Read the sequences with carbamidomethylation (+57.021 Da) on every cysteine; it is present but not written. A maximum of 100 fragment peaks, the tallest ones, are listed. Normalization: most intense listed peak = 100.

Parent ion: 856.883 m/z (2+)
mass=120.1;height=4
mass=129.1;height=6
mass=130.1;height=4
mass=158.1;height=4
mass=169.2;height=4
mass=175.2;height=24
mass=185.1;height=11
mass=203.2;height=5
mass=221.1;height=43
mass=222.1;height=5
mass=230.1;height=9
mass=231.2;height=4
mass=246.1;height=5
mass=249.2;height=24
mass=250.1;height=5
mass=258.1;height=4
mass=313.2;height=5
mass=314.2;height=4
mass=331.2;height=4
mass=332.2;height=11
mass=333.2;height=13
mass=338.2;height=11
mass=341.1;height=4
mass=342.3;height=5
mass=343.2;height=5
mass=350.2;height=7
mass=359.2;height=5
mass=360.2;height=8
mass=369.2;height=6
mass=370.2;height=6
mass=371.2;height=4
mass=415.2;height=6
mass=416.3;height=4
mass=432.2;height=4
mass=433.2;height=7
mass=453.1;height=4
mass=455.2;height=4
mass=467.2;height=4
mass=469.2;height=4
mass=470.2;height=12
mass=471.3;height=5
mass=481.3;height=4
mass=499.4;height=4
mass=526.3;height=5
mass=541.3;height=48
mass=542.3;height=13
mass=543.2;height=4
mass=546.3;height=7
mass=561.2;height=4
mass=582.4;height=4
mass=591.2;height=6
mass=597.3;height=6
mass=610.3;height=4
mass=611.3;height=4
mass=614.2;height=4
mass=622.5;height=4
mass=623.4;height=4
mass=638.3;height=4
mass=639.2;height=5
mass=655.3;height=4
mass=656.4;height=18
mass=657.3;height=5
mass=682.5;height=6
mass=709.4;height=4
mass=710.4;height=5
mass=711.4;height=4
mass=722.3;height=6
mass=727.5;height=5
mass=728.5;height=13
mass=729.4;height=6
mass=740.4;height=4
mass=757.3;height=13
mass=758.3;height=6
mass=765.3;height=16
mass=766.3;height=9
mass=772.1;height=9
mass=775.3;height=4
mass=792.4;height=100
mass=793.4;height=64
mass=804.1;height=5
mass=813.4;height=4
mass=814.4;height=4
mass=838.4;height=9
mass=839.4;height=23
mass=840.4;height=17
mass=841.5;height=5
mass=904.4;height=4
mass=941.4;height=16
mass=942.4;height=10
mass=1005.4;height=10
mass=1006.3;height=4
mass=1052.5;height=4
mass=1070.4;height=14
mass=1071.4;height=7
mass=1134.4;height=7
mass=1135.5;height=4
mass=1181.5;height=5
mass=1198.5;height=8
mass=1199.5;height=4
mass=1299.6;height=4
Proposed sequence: TFTTQETM(+15.99)TN(+0.98)AHSAR (95%)
Mods: oxidation on M8 and deamidation on N10
Molecular formula: C69H109N21O28S
Precursor neutral mass: 1711.751 Da
Order not shown by the fragments: T1-F2, T4-E6
Peaks accounted for:
| m/z | ion |
|---|---|
| 120.1 | F immonium |
| 158.1 | y1-NH3 |
| 175.2 | y1 |
| 221.1 | a2 |
| 246.1 | y2 |
| 249.2 | b2 |
| 332.2 | b3-H2O |
| 333.2 | y3 |
| 350.2 | b3 |
| 433.2 | b4-H2O |
| 470.2 | y4 |
| 471.3 | y4+i |
| 541.3 | y5 |
| 542.3 | y5+i |
| 561.2 | b5-H2O |
| 638.3 | y6-H2O |
| 656.4 | y6 |
| 657.3 | y6+i |
| 740.4 | y7-NH3 |
| 757.3 | y7 |
| 758.3 | y7+i |
| 792.4 | b7-NH3 |
| 793.4 | b7-NH3+i |
| 904.4 | y8 |
| 1005.4 | y9 |
| 1006.3 | y9+i |

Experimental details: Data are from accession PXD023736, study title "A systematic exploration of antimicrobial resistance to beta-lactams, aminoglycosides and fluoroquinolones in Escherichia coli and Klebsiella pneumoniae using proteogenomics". Sample species: Escherichia coli. Experimental condition: material: cell pellet; medium: Mueller-Hinton II broth; time: overnight culture. The protease used was trypsin. Instrument = Orbitrap Fusion Lumos; fragmentation = HCD. The fragment scans are low resolution (about ±0.5 m/z).